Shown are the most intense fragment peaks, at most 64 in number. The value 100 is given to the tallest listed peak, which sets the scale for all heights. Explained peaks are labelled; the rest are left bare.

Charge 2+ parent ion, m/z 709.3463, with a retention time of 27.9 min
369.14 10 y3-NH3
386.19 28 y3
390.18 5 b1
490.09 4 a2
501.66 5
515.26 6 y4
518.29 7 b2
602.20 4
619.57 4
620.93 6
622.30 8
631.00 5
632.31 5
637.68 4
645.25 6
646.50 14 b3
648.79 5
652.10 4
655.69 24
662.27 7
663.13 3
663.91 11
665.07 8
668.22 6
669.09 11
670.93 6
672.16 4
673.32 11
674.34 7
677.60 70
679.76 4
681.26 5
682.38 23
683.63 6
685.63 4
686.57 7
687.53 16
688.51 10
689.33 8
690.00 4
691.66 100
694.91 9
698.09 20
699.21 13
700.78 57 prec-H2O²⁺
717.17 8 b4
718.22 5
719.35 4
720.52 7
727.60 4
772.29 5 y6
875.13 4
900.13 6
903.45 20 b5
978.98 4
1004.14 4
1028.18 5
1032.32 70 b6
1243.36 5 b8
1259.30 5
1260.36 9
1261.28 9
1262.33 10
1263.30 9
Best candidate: [TMT6plex]-C[Carbamidomethyl]QQAWEPNR
Reliability: secure
Could also be: none
Elemental formula: C57[13C]4H93N18[15N]O18S; Calculated monoisotopic mass: 1416.6771 Da; Matched intensity: 31%; Cleavages seen: 7 of 8; Organism: Homo sapiens; Measured neutral mass: 1416.678 Da

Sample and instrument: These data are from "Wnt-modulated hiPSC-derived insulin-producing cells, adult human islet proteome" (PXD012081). Sample source (organism): Homo sapiens. Recorded for this sample: run type: fraction series; material: hiPSC-derived pancreatic endocrine cells and adult pancreatic islets (mixed in TMT pool); extract: basic pH reversed-phase peptide fraction. Cleaved with trypsin. MS2 spectra: CID, acquired on Orbitrap Fusion. Fragment m/z values are accurate only to about 0.5.